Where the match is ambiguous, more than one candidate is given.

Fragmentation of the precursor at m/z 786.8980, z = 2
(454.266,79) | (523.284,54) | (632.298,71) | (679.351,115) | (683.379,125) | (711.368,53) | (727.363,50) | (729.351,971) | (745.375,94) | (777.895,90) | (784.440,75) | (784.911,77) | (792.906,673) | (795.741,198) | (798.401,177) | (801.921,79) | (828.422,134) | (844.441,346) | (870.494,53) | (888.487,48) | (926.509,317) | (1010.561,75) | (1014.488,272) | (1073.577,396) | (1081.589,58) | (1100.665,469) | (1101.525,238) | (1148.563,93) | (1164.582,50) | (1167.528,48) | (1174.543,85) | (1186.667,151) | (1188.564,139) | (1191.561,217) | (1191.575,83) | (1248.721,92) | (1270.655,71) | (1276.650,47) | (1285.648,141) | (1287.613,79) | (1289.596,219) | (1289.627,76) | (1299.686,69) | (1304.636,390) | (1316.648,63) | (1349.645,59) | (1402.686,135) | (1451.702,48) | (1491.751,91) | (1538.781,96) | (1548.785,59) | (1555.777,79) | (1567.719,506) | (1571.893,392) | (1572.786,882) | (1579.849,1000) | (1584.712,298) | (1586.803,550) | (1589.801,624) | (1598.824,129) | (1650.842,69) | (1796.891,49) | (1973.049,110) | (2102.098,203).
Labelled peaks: 632.298: y6, 729.351: y7 +P, 828.422: y8 +V, 1014.488: y10 +GE, 1101.525: y11 +S, 1188.564: y12 +S, 1289.596: y13 +T, 1402.686: y14 +L, 745.375: b8, 844.441: b9 +V, 454.266: b5-H2O, 727.363: b8-H2O, 777.895: precursor-H2O++, 1572.786: precursor
Top candidate: GLLTSSGEVPDDLGGR [99%]
Molecular formula: C65H109N19O26 | Calculated mass: 1571.7791 Da | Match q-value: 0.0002 | Source protein: Tetratricopeptide repeat protein 14 (Ttc14, Q9CSP9) | Protein positions: 576-591 | Organism: Mus musculus

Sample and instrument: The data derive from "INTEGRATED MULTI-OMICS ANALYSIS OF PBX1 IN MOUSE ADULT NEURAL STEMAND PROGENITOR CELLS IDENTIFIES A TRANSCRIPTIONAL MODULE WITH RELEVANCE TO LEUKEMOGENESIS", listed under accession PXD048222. Sample origin: Mus musculus. The proteins were cleaved with trypsin. Spectra were acquired on timsTOF Pro 2. Where isotope peaks gave a fragment's charge, it was converted to its singly charged m/z.